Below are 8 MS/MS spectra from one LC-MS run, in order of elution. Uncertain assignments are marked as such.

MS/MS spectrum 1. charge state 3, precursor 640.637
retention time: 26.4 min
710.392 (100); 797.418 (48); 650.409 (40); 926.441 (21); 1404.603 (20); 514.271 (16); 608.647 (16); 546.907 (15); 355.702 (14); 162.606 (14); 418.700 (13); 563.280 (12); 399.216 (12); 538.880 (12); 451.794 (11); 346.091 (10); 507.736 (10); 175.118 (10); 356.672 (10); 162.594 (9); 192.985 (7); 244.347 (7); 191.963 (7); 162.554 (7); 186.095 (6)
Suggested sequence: ERATANS[+79.9663]VDVSPVTTHR
Confidence in the match: medium
Close rivals: ERAT[+79.9663]ANSVDVSPVTTHR - very low
Precursor neutral mass: 1918.889 Da
Matched peaks under the best match: 710.392 y(6)+, 797.418 y(7)+, 514.271 y(4)+, 355.702 y(6)++, 399.216 y(7)++, 175.118 y(1)+, 356.672 b(7)-H3PO4++

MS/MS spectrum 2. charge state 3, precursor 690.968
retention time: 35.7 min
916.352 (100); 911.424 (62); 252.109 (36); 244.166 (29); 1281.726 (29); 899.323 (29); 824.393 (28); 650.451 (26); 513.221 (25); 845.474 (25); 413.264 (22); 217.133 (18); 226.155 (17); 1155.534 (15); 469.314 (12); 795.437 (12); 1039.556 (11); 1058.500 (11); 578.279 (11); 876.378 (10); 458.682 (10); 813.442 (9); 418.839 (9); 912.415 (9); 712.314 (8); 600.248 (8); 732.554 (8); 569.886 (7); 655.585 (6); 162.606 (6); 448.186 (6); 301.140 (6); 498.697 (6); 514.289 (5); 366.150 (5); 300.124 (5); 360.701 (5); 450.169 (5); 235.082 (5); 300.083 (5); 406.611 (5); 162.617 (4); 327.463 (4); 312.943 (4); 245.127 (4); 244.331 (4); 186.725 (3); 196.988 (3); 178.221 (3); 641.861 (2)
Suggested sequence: NHNFSSNDPFSSTS[+79.9663]PKPK
Confidence in the match: medium
Close rivals: NHNFSSNDPFSST[+79.9663]SPKPK - very low; NHNFSSNDPFSS[+79.9663]TSPKPK - very low
Precursor neutral mass: 2069.882 Da
Matched peaks under the best match: 916.352 b(8)+, 911.424 y(8)+, 252.109 b(2)+, 244.166 y(2)+, 899.323 b(8)-NH3+, 824.393 y(7)+, 513.221 b(4)+, 217.133 internal PF-CO, 226.155 y(2)-H2O+, 469.314 y(4)+, 1058.500 y(9)+, 578.279 y(10)++, 458.682 b(8)++, 813.442 y(8)-H3PO4+, 600.248 b(5)+, 498.697 b(9)-NH3++, 366.150 b(3)+, 450.169 b(8)-NH3++, 235.082 b(2)-NH3+, 245.127 internal PF

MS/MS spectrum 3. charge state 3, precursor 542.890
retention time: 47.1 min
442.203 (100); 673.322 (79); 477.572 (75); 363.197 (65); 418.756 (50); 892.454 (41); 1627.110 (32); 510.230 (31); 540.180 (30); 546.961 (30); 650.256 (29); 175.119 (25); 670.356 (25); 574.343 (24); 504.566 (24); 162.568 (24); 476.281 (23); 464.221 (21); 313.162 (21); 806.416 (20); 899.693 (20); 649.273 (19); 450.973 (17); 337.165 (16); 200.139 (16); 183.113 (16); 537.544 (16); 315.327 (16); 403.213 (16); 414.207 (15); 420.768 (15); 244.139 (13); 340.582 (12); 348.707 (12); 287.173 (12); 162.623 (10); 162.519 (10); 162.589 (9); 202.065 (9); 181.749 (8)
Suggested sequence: RSS[+79.9663]EPSYS[+79.9663]PISTR
Confidence in the match: medium
Close rivals: RS[+79.9663]SEPSYS[+79.9663]PISTR - very low
Precursor neutral mass: 1625.648 Da
Matched peaks under the best match: 442.203 b(4)-H3PO4+, 363.197 y(3)+, 892.454 y(8)-H3PO4+, 510.230 precursor-H3PO4+++, 540.180 b(4)+, 175.119 y(1)+, 476.281 y(4)+, 313.162 b(3)-H3PO4+, 403.213 y(7)-H3PO4++, 244.139 b(2)+, 287.173 y(5)++

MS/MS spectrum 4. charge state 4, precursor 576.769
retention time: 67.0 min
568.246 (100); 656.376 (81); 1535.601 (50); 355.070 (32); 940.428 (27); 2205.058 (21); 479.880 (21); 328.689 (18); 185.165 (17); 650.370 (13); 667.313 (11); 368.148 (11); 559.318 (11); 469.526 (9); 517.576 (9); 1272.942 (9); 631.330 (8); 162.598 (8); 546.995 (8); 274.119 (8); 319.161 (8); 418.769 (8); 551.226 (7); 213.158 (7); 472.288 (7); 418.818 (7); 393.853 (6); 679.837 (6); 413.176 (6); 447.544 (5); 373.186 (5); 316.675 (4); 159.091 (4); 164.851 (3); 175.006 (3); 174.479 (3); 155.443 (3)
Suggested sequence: ARS[+79.9663]RDS[+79.9663]PIPHEELPSPLSR
Confidence in the match: fairly high
Close rivals: none found
Elemental formula: C91H152N30O36P2 | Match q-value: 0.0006 | Precursor neutral mass: 2303.047 Da
Matched peaks: 656.376 y(6)+, 1535.601 b(12)+, 328.689 y(6)++, 368.148 b(6)-H3PO4++, 559.318 y(5)+, 469.526 b(11)+++, 631.330 y(11)++, 472.288 y(4)+

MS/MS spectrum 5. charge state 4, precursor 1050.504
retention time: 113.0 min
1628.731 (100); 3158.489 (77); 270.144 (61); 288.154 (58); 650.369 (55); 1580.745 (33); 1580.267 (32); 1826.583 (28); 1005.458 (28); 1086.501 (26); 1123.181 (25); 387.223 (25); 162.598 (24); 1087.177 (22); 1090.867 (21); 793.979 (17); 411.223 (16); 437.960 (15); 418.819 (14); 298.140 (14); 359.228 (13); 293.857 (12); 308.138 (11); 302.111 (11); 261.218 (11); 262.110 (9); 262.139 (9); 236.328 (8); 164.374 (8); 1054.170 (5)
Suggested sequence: SSLVLDTVQPVTQTDATQGKDYLHSAGTIS[+79.9663]PTSSLEEDK
Confidence in the match: low
Close rivals: SSLVLDTVQPVTQTDATQGKDY[+79.9663]LHSAGTISPTSSLEEDK - very low
Precursor neutral mass: 4197.987 Da
Matched peaks under the best match: 1628.731 y(30)++, 3158.489 y(30)-H3PO4+, 270.144 b(3)-H2O+, 288.154 b(3)+, 1005.458 y(9)+, 387.223 b(4)+, 359.228 a(4)+, 262.139 y(2)+

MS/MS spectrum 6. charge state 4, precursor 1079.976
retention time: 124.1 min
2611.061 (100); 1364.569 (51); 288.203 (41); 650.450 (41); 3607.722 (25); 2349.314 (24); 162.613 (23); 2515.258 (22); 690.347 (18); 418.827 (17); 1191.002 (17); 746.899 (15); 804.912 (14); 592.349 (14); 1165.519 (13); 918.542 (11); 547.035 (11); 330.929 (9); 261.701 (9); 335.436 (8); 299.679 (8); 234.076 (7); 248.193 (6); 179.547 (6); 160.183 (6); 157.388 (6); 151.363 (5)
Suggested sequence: HKLNVPETMTEVLDVS[+79.9663]DEEGDDTMTGDGGEYLRAEDLR
Confidence in the match: very low
Close rivals: HKLNVPETMTEVLDVSDEEGDDTMTGDGGEY[+79.9663]LRAEDLR - very low; HKLNVPETMTEVLDVSDEEGDDT[+79.9663]MTGDGGEYLRAEDLR - very low; HKLNVPETMTEVLDVSDEEGDDTMT[+79.9663]GDGGEYLRAEDLR - very low
Precursor neutral mass: 4315.875 Da
Matched peaks under the best match: 2611.061 y(23)+, 288.203 y(2)+, 690.347 b(12)++, 746.899 b(13)++, 592.349 b(5)+

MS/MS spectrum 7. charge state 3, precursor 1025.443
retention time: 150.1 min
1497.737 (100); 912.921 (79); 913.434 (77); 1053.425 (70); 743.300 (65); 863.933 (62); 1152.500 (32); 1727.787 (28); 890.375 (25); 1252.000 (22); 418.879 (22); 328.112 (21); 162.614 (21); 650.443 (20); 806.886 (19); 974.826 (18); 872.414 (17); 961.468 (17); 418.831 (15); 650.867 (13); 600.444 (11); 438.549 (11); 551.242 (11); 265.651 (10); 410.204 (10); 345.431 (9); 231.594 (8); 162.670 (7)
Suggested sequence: VGS[+79.9663]EEC[+57.0215]VFYVPDDASPGALEYVKAS[+79.9663]PK
Confidence in the match: medium
Close rivals: VGS[+79.9663]EEC[+57.0215]VFYVPDDAS[+79.9663]PGALEYVKASPK - very low
Precursor neutral mass: 3073.307 Da
Matched peaks under the best match: 1497.737 y(14)+, 912.921 y(17)++, 1053.425 b(9)-H3PO4+, 743.300 b(7)-H3PO4+, 863.933 y(17)-H3PO4++, 1152.500 b(10)-H3PO4+, 1727.787 y(16)+, 890.375 b(8)-H3PO4+, 328.112 internal PDD, 806.886 y(15)++, 872.414 y(7)+, 410.204 internal VFY

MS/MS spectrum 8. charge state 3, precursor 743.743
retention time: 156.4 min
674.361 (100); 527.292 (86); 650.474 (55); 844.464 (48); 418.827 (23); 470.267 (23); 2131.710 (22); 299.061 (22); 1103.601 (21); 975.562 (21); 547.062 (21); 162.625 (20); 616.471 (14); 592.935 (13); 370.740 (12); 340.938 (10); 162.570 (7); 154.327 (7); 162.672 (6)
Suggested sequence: S[+79.9663]LPGVRPILLGTTGLFGPTPR
Confidence in the match: fairly high
Close rivals: none found
Elemental formula: C99H166N27O29P | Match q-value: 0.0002 | Precursor neutral mass: 2228.207 Da
Matched peaks: 674.361 y(6)+, 527.292 y(5)+, 844.464 y(8)+, 470.267 y(4)+

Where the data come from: The sample derives from Carassius carassius. Recorded for this sample: material: brain; extract: phosphopeptides (TiO2 enrichment). Proteins were cut into peptides with trypsin. Instrument = Q Exactive.